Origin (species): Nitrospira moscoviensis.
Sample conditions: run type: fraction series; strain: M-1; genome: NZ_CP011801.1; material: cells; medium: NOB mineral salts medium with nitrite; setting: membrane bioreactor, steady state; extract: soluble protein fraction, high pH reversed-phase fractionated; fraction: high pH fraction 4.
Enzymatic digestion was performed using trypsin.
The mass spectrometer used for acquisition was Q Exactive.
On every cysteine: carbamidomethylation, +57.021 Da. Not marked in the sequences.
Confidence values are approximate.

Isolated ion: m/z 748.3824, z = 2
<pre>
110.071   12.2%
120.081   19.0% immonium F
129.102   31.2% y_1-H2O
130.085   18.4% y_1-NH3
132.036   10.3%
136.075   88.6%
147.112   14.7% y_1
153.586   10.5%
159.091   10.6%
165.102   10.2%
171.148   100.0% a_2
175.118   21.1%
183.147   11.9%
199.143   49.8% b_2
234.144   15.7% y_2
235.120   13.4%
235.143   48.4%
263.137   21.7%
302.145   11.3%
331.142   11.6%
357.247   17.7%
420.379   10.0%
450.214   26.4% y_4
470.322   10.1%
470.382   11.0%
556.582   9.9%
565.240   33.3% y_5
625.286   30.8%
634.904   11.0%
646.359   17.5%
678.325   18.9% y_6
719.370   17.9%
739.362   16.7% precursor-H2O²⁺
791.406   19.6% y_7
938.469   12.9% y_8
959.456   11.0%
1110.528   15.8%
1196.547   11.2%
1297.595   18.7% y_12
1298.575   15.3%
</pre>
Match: VVTSGNFLIDSESK [99%]
Modifications: none | Molecular formula: C65H106N16O24 | Error: -4.2 ppm | Share of listed intensity explained: 46% | Bond coverage: 8 of 13 | Neutral mass: 1494.750 Da | Residues whose order the peaks leave open: T3-N6, S11-E12